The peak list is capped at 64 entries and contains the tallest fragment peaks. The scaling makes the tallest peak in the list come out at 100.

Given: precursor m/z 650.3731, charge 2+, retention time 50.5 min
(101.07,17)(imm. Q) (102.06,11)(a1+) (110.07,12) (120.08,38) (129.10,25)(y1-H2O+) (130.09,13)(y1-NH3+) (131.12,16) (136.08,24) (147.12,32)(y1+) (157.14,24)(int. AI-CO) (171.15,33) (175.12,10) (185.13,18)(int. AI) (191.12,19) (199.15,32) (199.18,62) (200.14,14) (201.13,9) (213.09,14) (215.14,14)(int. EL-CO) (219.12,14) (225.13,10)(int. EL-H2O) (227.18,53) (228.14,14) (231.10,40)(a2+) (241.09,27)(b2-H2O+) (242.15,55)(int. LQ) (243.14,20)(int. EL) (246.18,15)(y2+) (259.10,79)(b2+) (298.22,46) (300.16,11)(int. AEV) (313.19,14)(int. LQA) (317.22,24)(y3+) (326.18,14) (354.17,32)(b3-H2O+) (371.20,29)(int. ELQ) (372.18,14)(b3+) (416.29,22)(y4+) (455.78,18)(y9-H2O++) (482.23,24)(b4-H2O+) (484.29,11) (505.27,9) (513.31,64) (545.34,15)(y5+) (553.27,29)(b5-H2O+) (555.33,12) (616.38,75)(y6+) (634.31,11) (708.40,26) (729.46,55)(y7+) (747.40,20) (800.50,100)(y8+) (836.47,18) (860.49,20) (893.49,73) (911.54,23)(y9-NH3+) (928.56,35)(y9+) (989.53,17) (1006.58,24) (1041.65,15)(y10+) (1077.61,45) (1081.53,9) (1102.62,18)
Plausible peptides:
* EELQAIAEVAVK, probability 0.99
Modified residues: none; Molecular formula: C57H98N14O20; Calculated monoisotopic mass: 1298.7082 Da; Precursor mass error: +18.0 ppm; Bonds covered: 10 of 11; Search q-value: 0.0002; Protein: Aminotransferase (aspB, A0A1D2K806); Protein's organism: Brochothrix thermosphacta; Precursor neutral mass: 1298.732 Da; Residues the ladder does not order: none

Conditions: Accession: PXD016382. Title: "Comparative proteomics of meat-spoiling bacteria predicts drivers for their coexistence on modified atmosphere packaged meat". Sample conditions: material: bacterial cells; medium: meat simulation medium; time: exponential growth phase. Enzyme used for proteolysis: trypsin. Mass spectrometer Q Exactive HF-X, fragmentation HCD.